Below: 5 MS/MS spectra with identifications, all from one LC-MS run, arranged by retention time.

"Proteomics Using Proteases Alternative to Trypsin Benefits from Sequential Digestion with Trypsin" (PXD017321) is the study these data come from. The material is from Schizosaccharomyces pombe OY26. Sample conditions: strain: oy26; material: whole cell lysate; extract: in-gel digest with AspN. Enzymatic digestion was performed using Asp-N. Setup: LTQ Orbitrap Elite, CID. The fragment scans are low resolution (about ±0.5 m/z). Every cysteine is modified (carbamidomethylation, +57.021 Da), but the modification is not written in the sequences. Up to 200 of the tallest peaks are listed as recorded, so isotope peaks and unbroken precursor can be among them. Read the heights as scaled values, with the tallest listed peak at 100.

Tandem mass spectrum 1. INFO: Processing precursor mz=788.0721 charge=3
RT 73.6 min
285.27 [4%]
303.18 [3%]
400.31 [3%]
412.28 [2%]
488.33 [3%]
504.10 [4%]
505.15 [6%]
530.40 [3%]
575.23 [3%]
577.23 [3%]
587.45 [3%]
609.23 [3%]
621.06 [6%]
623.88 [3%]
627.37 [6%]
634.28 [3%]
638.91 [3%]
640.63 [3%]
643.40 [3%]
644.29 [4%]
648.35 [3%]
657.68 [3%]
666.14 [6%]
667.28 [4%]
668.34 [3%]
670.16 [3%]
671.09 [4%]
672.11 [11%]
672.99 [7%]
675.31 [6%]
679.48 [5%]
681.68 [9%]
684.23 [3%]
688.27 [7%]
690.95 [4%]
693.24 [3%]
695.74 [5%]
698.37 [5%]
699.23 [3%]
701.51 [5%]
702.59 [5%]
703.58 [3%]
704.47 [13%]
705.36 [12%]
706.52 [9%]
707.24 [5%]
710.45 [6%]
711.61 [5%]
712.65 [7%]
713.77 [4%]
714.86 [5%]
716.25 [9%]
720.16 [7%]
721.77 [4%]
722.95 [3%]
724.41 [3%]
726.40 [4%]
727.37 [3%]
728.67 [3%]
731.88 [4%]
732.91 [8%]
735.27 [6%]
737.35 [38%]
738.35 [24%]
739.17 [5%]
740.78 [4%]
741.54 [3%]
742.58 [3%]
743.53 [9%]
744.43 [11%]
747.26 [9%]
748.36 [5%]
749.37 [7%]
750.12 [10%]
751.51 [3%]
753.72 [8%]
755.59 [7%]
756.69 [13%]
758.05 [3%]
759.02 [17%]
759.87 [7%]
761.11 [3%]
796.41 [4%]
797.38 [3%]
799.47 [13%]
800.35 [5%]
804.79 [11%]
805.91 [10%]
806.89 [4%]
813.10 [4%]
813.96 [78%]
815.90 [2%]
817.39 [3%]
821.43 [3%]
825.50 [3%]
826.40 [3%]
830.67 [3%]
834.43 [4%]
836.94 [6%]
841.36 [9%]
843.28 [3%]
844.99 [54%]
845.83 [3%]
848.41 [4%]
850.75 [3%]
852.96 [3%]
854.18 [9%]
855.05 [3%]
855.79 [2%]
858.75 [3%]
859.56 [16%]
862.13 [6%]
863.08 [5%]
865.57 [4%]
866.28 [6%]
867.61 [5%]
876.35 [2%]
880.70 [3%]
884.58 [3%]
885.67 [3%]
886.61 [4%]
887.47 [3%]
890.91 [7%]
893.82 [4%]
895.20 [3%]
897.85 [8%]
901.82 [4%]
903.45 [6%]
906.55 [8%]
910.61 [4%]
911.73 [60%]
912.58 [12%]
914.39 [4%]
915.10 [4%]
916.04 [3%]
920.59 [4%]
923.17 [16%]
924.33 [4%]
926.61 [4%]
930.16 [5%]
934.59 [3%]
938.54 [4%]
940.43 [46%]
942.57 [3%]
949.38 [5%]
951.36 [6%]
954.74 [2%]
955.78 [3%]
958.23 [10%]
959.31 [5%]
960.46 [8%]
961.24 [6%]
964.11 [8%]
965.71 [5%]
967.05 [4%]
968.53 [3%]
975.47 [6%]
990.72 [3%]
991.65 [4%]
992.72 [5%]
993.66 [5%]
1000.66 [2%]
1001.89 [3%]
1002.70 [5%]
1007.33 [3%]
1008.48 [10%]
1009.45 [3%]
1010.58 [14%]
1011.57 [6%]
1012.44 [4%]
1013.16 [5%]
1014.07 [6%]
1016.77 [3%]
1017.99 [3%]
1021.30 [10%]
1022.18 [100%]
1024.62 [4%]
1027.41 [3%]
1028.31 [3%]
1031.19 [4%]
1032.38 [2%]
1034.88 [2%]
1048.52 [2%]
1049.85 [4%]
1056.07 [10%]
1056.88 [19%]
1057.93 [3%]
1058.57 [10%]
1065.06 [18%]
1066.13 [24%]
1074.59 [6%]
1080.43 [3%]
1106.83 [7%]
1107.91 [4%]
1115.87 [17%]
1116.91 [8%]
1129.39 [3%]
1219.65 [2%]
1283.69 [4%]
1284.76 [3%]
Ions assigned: 681.68 b18+++; 737.35 y7+; 738.35 y7+ isotope; 834.43 b7+; 911.73 b16++; 940.43 b17++; 960.46 y9-H2O+; 1008.48 b9+; 1009.45 b9+ isotope; 1010.58 y18++; 1021.30 b18++; 1056.07 b19-H2O++; 1065.06 b19++; 1115.87 b20++
Plausible peptides: {"DVKSYIKSSGYRQIPVGYSTN": 0.99}
Backbone bonds with an ion: 9 of 20 | Observed mass: 2361.194 Da

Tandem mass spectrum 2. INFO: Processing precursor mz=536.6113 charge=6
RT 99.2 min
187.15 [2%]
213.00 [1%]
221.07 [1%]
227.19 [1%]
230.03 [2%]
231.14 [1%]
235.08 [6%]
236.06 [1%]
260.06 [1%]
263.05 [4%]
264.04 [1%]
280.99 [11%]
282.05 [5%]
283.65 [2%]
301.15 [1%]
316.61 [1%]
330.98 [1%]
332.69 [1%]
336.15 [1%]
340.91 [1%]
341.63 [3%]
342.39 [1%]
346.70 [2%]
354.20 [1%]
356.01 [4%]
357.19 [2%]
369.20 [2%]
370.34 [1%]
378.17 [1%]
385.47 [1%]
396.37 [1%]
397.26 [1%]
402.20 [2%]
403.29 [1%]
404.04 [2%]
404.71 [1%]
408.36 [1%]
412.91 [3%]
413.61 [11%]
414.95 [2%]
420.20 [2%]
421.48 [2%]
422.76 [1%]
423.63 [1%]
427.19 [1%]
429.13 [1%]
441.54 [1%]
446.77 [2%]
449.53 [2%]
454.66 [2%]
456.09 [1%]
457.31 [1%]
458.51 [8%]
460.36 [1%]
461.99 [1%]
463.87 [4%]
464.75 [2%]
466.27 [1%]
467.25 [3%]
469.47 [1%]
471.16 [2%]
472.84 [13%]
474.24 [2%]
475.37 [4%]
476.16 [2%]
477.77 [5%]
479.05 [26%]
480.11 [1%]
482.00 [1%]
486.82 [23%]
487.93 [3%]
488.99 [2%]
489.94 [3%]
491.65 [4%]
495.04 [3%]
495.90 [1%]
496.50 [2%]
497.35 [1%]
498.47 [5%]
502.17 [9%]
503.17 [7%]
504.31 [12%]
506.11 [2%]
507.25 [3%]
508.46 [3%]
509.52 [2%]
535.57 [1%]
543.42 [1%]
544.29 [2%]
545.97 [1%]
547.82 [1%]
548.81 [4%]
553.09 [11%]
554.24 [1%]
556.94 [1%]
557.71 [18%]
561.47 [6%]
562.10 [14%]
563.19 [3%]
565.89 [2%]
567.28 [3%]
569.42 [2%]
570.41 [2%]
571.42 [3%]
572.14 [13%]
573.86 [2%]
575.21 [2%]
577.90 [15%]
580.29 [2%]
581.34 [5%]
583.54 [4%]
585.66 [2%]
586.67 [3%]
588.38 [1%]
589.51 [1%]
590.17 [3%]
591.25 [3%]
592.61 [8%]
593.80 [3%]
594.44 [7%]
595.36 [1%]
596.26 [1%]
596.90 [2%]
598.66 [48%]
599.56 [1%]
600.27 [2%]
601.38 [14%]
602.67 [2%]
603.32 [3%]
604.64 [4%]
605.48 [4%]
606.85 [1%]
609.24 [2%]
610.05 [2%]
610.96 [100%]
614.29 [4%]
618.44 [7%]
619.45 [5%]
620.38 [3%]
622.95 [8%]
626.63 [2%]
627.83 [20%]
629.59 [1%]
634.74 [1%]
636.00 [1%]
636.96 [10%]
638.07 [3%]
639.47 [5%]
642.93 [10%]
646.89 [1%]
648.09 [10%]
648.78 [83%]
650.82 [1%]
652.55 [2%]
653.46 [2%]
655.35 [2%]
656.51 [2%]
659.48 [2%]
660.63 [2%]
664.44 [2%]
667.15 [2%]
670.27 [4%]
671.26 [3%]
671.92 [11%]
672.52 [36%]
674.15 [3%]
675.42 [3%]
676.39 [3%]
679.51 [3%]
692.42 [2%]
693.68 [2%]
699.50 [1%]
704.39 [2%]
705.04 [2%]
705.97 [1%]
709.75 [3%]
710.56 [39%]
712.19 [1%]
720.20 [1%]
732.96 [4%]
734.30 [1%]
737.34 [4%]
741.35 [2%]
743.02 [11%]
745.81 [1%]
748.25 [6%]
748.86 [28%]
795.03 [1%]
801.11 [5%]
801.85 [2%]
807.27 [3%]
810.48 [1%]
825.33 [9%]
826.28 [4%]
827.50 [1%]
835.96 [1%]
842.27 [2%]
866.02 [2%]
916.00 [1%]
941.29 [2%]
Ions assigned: 413.61 b8++; 467.25 b4+; 486.82 b9++; 577.90 y13+++; 581.34 b6+; 601.38 b11++; 610.96 y14+++; 636.96 b12++; 648.78 y15+++; 672.52 y5+; 710.56 b7+ or y17+++; 743.02 b14++; 825.33 b8+; 826.28 b8+ isotope
Plausible peptides: {"DTHLGGEDFDNALVEHFIQEFKRKQKI": 0.99}
Backbone bonds with an ion: 9 of 26 | Observed mass: 3213.624 Da

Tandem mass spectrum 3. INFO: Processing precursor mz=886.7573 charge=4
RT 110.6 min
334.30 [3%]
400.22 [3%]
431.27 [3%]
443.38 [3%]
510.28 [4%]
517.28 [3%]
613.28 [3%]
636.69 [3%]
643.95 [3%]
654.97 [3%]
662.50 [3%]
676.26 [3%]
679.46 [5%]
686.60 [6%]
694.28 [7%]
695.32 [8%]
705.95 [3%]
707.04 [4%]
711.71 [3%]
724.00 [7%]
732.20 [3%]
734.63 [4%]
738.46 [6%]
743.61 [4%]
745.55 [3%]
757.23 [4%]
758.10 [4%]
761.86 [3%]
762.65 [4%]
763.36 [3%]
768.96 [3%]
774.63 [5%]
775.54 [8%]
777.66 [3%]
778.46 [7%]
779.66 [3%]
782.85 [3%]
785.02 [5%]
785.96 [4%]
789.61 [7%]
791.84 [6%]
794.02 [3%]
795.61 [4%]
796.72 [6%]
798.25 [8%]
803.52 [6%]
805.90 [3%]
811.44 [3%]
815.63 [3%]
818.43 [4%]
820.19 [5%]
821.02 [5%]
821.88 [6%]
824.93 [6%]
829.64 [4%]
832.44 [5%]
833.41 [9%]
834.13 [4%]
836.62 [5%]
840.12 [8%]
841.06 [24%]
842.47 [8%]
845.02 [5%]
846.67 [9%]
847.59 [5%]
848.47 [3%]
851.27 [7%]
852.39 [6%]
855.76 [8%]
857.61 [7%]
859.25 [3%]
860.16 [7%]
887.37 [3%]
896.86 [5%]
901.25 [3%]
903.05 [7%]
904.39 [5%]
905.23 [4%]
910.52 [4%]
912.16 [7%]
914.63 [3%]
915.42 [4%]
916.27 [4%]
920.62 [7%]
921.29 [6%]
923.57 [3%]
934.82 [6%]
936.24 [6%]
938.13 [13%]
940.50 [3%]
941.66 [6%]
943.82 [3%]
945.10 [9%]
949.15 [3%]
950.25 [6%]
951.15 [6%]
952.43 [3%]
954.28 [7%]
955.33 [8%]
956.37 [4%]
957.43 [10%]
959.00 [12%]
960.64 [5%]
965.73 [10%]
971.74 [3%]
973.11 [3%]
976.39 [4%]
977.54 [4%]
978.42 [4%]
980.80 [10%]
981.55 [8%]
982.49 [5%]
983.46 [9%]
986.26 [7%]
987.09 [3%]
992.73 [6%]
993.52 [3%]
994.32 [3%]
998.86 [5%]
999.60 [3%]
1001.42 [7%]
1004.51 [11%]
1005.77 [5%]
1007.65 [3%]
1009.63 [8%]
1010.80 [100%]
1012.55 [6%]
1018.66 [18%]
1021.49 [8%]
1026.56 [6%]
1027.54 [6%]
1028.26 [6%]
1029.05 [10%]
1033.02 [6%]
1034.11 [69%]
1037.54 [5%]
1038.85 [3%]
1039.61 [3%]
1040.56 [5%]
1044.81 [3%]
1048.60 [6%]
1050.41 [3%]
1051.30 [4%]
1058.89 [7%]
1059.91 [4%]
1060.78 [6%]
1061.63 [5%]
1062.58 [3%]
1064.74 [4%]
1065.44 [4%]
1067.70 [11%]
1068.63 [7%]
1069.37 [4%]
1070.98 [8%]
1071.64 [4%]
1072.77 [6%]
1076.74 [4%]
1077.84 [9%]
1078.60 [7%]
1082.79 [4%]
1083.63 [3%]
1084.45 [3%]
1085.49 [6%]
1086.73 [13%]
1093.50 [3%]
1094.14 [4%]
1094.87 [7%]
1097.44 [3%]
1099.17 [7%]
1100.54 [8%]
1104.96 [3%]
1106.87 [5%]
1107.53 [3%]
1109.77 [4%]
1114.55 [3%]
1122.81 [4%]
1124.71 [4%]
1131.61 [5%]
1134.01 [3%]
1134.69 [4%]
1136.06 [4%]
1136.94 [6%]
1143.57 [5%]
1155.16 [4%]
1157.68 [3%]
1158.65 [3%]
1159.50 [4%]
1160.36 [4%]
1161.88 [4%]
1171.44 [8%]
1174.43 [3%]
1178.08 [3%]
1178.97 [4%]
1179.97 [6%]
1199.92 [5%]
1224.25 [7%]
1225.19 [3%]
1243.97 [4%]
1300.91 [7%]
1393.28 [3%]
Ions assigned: 510.28 y5+; 833.41 b8+; 980.80 y28+++; 983.46 b18++ or b28+++; 1026.56 y10+; 1077.84 b31+++
Plausible peptides: {"DAFIASEVLIKQIPRLLGPGLSKAGKFPSPVSHA": 0.90}
Backbone bonds with an ion: 5 of 33 | Observed mass: 3543.000 Da

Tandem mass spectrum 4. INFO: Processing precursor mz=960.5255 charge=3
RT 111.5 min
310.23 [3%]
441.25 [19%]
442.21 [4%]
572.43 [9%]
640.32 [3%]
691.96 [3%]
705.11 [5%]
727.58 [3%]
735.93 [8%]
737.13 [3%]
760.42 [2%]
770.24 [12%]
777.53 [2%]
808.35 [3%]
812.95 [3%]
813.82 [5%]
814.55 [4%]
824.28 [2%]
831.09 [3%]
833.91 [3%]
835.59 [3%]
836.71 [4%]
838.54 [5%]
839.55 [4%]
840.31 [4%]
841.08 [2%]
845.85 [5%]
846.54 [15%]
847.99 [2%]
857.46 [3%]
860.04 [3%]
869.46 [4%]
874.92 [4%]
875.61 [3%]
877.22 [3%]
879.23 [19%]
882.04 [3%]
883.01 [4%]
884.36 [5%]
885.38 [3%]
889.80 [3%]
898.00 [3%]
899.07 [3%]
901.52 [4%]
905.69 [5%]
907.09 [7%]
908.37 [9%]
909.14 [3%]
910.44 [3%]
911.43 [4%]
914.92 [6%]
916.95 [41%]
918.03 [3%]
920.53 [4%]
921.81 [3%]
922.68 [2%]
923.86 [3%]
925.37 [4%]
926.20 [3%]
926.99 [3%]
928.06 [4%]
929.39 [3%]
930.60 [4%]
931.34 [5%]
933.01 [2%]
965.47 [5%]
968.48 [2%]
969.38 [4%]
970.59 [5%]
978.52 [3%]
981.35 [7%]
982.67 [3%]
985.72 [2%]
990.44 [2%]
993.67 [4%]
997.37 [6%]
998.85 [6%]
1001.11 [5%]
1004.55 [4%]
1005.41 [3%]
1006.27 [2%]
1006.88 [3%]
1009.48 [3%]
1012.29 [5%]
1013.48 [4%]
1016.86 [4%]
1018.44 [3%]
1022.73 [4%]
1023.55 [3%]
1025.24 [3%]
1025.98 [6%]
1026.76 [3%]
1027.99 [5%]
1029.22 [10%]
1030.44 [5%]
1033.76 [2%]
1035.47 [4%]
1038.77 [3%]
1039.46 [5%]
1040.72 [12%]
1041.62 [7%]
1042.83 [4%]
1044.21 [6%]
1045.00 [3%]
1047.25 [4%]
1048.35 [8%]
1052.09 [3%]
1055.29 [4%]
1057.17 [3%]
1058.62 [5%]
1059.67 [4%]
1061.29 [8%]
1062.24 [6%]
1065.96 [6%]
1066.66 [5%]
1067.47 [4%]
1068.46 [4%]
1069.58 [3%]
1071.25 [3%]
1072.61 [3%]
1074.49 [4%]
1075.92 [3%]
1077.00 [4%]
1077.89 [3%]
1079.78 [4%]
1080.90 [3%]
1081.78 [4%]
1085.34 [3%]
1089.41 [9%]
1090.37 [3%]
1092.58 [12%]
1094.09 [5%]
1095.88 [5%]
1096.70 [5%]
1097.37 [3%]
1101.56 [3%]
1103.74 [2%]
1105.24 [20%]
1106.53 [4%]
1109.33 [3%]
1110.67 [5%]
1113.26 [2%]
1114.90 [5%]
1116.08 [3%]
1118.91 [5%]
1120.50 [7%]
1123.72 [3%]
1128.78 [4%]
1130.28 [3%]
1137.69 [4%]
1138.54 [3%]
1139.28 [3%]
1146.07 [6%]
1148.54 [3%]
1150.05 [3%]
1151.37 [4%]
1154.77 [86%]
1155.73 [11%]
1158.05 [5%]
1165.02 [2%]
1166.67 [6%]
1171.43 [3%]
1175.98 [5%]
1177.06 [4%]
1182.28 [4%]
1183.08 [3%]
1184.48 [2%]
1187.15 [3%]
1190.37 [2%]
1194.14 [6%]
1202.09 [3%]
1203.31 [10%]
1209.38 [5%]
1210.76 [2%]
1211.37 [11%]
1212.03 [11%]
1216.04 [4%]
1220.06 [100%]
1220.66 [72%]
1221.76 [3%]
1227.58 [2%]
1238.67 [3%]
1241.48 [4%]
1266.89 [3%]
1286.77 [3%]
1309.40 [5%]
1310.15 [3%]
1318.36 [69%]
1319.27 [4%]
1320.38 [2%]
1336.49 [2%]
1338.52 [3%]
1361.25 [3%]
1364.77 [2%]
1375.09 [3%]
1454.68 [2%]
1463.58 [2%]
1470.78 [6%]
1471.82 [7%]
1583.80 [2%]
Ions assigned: 441.25 y4+; 442.21 y4+ isotope; 572.43 y5+; 770.24 y14++ or b23+++; 846.54 y16-H2O++ or b25+++; 857.46 b9+; 916.95 b27+++; 1105.24 b22++; 1154.77 b23++; 1211.37 b24-H2O++; 1220.06 b24++; 1318.36 b26++; 1470.78 b15+; 1471.82 b15+ isotope
Plausible peptides: {"DLAVNGSSIKGQNGEPALKSEIVMPVLL": 0.90}
Backbone bonds with an ion: 7 of 27 | Observed mass: 2878.555 Da

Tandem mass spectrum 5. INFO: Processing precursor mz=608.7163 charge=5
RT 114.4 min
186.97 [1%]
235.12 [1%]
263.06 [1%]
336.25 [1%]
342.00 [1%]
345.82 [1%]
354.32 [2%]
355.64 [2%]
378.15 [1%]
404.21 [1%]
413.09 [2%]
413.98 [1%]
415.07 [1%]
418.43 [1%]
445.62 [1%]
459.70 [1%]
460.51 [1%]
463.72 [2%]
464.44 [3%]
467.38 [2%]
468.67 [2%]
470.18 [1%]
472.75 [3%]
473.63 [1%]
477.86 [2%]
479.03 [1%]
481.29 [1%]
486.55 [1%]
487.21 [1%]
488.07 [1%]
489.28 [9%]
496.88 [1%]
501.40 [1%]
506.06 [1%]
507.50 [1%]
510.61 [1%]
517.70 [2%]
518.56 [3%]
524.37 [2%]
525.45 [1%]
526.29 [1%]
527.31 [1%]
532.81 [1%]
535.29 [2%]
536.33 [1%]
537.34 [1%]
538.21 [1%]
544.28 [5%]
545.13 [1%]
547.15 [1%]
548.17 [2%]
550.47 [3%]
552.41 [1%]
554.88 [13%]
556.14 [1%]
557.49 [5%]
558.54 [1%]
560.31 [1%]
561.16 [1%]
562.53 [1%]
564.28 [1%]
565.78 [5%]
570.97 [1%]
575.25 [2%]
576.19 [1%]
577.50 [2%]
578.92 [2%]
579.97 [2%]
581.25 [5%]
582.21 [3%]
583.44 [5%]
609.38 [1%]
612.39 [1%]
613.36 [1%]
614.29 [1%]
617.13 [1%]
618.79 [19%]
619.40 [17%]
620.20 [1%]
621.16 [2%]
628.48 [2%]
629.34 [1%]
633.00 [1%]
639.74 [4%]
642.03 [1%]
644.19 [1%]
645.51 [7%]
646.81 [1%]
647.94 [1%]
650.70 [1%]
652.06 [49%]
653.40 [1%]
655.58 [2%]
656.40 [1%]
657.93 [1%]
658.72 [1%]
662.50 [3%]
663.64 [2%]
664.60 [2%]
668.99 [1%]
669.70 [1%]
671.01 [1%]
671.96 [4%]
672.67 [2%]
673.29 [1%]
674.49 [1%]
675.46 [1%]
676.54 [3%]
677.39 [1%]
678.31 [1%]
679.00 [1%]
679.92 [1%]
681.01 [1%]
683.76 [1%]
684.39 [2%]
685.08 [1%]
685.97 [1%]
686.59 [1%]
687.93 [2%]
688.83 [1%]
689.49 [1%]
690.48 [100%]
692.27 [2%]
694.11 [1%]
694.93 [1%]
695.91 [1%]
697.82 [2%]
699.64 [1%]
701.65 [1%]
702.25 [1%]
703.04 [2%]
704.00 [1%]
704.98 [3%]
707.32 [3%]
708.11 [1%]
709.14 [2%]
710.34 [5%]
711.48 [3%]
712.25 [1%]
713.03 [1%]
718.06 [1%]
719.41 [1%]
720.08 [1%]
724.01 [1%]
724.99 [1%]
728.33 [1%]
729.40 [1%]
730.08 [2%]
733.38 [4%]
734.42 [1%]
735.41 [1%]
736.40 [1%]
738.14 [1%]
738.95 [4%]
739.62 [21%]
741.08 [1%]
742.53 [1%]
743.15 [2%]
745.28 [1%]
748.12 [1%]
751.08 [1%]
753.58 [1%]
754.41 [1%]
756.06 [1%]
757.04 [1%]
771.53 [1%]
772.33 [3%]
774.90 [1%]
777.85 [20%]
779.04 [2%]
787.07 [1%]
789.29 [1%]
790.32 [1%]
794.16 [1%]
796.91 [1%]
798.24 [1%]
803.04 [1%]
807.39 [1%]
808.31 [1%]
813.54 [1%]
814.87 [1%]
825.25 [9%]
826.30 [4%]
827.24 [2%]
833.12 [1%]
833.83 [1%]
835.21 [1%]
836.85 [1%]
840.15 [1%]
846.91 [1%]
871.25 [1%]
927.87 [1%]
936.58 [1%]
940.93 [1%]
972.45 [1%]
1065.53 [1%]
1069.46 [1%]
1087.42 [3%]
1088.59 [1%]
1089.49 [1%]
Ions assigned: 544.28 b10++; 581.25 b6+; 618.79 y16+++; 652.06 y17+++; 690.48 y18+++; 710.34 b7+; 711.48 b7+ isotope; 777.85 y20+++ or y13-NH3++; 825.25 b8+; 826.30 b8+ isotope; 1087.42 b10+; 1088.59 b10+ isotope
Plausible peptides: {"DTHLGGEDFDVALVRHIVETFKKNEGL": 0.99}
Backbone bonds with an ion: 6 of 26 | Observed mass: 3038.545 Da